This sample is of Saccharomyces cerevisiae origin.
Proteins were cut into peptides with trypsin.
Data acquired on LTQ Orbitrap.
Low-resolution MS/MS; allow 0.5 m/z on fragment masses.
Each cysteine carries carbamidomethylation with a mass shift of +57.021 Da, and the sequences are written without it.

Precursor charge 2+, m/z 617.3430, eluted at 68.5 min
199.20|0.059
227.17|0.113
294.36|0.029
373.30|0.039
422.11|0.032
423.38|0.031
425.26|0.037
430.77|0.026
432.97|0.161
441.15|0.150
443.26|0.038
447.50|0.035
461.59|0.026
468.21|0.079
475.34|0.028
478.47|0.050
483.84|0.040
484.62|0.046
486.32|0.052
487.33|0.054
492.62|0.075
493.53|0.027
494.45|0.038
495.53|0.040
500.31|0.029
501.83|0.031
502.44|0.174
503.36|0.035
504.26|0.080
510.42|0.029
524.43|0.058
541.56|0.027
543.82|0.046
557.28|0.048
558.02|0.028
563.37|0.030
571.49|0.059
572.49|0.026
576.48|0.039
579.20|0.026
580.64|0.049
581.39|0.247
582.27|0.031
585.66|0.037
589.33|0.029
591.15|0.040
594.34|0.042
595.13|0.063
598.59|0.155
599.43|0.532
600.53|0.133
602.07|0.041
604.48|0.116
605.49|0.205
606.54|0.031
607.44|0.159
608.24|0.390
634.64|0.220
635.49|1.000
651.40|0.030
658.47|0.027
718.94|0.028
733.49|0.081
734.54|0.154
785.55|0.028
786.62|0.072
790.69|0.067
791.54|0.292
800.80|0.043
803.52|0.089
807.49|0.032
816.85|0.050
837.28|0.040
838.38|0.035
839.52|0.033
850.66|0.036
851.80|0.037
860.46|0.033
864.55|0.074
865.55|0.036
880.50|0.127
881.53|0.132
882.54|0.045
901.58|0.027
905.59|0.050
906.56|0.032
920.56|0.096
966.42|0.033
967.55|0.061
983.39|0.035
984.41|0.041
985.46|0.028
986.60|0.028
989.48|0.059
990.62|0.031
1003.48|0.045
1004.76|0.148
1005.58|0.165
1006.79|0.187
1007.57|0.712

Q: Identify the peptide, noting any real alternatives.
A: IISEGVPDELR(+6.02)
Certainty: 99%

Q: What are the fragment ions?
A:
m/z 294.36: y2
m/z 423.38: y3
m/z 635.49: y5
m/z 734.54: y6
m/z 791.54: y7
m/z 920.56: y8
m/z 1007.57: y9
m/z 227.17: b2
m/z 443.26: b4
m/z 500.31: b5
m/z 599.43: b6
m/z 425.26: b4-18
m/z 581.39: b6-18
m/z 199.20: a2
m/z 608.24: parent-18^2
m/z 582.27: b6-18 M+1
m/z 600.53: b6 M+1

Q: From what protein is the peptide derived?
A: RQC trigger complex subunit CUE3 (CUE3, P53137), residues 406 to 416.

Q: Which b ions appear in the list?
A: b2, b4, b5 and b6.

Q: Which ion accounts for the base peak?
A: It is y5 at m/z 635.49: the last 5 residues (PDELR), charge 1+.